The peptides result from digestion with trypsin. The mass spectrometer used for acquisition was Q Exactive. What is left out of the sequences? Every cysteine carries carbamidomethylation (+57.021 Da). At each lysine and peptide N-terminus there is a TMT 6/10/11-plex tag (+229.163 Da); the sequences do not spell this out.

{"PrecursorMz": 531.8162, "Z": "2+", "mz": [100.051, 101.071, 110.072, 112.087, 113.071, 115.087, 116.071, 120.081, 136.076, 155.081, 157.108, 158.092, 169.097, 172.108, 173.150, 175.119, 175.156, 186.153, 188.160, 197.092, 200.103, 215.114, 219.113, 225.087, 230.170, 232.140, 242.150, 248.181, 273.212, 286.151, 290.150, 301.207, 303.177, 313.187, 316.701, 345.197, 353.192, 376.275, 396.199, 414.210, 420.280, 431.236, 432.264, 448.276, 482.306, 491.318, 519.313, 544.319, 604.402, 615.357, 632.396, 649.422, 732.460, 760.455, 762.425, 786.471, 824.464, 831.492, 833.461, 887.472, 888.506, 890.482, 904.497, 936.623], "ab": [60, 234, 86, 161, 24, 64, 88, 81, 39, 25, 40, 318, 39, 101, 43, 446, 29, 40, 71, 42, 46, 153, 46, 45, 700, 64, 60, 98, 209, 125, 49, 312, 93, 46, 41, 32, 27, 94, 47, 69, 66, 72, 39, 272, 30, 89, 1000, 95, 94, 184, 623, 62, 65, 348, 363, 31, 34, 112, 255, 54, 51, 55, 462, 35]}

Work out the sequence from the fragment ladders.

Precursor (2+) at m/z 531.8162: neutral mass 1061.618 Da.

Starting from water plus a proton (19.018), the y series reads from the C-terminus:
y1 175.119: +156.101 = R
y2 232.140: +57.021 = G
y3 303.177: +71.037 = A
y4 431.236: +128.059 = Q
y5 544.319: +113.083 = L/I
y6 615.357: +71.038 = A
y7 762.425: +147.068 = F
What remains between the final y ion and the whole peptide (MH+)? 300.20 = A with the terminal +229.16

The b ions, taken from the N-terminus, build up from a proton (1.007):
b1 301.207: +300.200 = A with the terminal +229.16
b2 448.276: +147.069 = F
b3 519.313: +71.037 = A
b4 632.396: +113.083 = L/I
b5 760.455: +128.059 = Q
b6 831.492: +71.037 = A
b7 888.506: +57.014 = G
Remaining mass between the last b ion and MH+ - H2O: 156.11 = R

Peptide matched to the spectrum: AFAIQAGR, computed mass 1061.618 Da. Telling L from I takes more than these masses.

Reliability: very high, 99%
Identified fragments: 175.12 = y1; 232.14 = y2; 303.18 = y3; 431.24 = y4; 544.32 = y5; 615.36 = y6; 762.43 = y7; 301.21 = b1; 448.28 = b2; 519.31 = b3; 632.40 = b4; 760.46 = b5; 831.49 = b6; 888.51 = b7; 157.11 = y1-H2O; 158.09 = y1-NH3; 215.11 = y2-NH3; 286.15 = y3-NH3; 414.21 = y4-NH3; 273.21 = a1; 420.28 = a2; 491.32 = a3; 604.40 = a4; 732.46 = a5; 172.11 = QA-CO internal; 200.10 = QA internal; 219.11 = FA internal; 242.15 = IQ internal; 313.19 = AIQ internal; 101.07 = imm(Q); 112.09 = imm(R-NH3); 120.08 = imm(F); 230.17 = cleaved tag